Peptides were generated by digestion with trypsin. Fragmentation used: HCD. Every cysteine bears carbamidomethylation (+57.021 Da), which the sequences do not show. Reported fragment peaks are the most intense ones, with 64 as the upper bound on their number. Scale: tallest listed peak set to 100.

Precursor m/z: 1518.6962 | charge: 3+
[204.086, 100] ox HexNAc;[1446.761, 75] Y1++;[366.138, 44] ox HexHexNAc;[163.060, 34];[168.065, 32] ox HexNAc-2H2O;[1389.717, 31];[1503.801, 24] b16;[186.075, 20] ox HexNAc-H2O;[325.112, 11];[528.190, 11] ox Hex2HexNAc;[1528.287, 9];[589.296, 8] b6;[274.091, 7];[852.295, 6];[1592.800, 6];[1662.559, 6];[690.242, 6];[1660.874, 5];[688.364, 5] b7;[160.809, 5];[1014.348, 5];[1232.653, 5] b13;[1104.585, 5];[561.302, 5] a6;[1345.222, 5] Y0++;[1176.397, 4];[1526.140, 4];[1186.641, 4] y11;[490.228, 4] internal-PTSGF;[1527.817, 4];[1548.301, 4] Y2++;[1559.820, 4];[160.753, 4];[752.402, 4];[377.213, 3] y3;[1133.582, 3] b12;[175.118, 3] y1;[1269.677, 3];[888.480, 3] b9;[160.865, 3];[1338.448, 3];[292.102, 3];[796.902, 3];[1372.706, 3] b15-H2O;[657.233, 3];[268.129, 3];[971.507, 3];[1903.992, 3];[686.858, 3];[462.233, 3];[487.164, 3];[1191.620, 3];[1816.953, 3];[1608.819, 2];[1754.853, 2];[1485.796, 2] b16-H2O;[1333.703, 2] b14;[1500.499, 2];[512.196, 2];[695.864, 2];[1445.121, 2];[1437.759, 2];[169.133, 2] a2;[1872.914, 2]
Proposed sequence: VPTSGFVSLTSGVTGIPTSPVTNLTTR with an N-glycan of about 1865 Da, composition not settled
Probability: 0.90
Competing matches: none
Neutral mass: 4553.067 Da